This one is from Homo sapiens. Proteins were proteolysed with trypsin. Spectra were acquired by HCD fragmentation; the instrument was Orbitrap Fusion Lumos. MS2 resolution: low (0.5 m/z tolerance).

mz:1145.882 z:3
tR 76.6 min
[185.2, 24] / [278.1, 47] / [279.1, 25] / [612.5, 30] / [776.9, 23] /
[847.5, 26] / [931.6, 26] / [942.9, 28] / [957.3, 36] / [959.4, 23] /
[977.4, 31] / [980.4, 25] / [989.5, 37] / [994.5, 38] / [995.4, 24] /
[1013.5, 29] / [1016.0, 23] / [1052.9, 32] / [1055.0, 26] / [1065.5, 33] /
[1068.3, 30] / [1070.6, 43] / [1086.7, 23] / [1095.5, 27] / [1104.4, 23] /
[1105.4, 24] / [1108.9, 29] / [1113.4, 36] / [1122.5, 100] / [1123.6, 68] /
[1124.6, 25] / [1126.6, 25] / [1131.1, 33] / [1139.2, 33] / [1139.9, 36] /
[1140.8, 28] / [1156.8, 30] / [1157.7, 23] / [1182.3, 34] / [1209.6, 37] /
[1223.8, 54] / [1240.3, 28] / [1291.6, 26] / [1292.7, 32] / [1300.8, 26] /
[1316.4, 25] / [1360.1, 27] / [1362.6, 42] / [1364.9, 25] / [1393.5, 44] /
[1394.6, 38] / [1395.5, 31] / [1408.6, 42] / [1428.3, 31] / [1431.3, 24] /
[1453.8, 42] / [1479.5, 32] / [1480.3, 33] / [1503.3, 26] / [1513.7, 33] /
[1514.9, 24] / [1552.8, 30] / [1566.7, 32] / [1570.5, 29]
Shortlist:
  FRCPETLFQPSFIGMESAGIHETTYNSIMK with an M+1 precursor, 85%
Fragment assignments: 278.1: y2, 957.3: y8, 1086.7: y9, 1223.8: y10, 612.5: y10++, 1393.5: y12, 1065.5: y19++, 1108.9: y20++, 847.5: b7, 994.5: b8, 1122.5: b9, 1453.8: b12, 1479.5: b26++, 1104.4: b9-H2O, 1105.4: b9-NH3, 1513.7: b27-H2O++, 1570.5: b28-H2O++, 1139.9: p-H2O+++, 995.4: b8 isotope, 1123.6: b9 isotope, 1394.6: y12 isotope